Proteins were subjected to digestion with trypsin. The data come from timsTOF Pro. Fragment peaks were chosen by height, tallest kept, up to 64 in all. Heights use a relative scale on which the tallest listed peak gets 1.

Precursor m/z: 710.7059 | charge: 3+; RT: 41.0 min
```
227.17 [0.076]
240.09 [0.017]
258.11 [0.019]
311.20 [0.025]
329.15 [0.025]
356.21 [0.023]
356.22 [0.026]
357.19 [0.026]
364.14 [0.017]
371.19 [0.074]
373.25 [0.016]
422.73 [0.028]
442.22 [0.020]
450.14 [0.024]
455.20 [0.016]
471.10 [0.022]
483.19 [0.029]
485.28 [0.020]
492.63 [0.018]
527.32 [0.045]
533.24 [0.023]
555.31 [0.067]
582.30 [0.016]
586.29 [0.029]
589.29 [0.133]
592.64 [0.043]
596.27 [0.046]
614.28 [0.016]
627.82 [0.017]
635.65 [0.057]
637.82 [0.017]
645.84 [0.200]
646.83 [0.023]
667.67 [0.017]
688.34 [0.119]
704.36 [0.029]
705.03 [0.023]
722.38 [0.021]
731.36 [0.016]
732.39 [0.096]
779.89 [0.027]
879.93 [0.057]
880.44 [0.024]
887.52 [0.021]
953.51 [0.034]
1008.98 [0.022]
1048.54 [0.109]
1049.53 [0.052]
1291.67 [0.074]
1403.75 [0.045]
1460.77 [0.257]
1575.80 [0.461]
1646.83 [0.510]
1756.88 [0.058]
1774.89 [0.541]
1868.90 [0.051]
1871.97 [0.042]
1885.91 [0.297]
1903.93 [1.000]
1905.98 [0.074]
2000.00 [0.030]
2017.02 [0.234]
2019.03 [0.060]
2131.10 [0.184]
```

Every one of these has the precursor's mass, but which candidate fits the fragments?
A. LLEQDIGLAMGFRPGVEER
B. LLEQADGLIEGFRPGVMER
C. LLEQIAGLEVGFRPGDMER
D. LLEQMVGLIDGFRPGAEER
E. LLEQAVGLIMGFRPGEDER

LLEQADGLIEGFRPGVMER, option B. Count the b and y ions that match: 7 for A, 15 for B, 6 for C, 6 for D and 8 for E.

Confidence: firm, 99%
Labelled peaks: b2 = 227.17; int(EQ) = 258.11; int(EQA) = 329.15; b3 = 356.22; int(LEQ) = 371.19; y7^2+ = 422.73; a5 = 527.32; b5 = 555.31; y10^2+ = 589.29; y11^2+ = 645.84; y6 = 688.34; precursor-NH3^3+ = 705.03; y13-NH3^2+ = 722.38; y14-NH3^2+ = 779.89; y9 = 1048.54; y12 = 1403.75; y13 = 1460.77; y14 = 1575.80; y15 = 1646.83; y16-H2O = 1756.88; y16 = 1774.89; y17-H2O = 1885.91; y17 = 1903.93; y18-NH3 = 2000.00; y18 = 2017.02